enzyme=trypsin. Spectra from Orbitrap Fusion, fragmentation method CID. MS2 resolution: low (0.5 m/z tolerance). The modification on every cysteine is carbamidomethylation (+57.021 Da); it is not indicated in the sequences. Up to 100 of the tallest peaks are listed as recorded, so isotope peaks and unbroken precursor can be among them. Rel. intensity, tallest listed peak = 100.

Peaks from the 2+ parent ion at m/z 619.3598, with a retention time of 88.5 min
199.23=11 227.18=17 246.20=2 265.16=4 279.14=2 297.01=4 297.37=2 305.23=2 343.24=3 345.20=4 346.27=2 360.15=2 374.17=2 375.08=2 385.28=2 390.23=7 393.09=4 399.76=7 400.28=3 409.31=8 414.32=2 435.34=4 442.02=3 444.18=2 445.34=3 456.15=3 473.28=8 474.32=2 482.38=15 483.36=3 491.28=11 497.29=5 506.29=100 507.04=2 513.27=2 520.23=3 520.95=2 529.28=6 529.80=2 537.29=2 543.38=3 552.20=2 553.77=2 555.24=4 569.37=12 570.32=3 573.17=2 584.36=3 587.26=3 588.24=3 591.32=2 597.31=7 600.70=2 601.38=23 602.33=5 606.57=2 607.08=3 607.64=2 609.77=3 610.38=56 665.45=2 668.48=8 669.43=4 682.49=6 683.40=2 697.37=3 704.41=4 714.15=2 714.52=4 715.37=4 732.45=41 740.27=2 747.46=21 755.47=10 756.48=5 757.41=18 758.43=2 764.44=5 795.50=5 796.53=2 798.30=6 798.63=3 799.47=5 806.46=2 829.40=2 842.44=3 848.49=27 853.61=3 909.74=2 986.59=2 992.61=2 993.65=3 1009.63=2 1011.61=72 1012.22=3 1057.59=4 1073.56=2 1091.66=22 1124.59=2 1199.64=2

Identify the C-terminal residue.
The residue is lysine (K).

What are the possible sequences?
LLYTQLPYVK (prob. 0.99)

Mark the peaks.
246.20 → y2 +VK
409.31 → y3 +Y
506.29 → y4 +P
747.46 → y6 +QL
848.49 → y7 +T
1011.61 → y8 +Y
227.18 → b2 +LL
390.23 → b3 +Y
491.28 → b4 +T
732.45 → b6 +QL
829.40 → b7 +P
1091.66 → b9 +YV
473.28 → b4-H2O
601.38 → b5-H2O
714.52 → b6-H2O
1073.56 → b9-H2O
199.23 → a2
591.32 → a5
704.41 → a6
610.38 → precursor-H2O++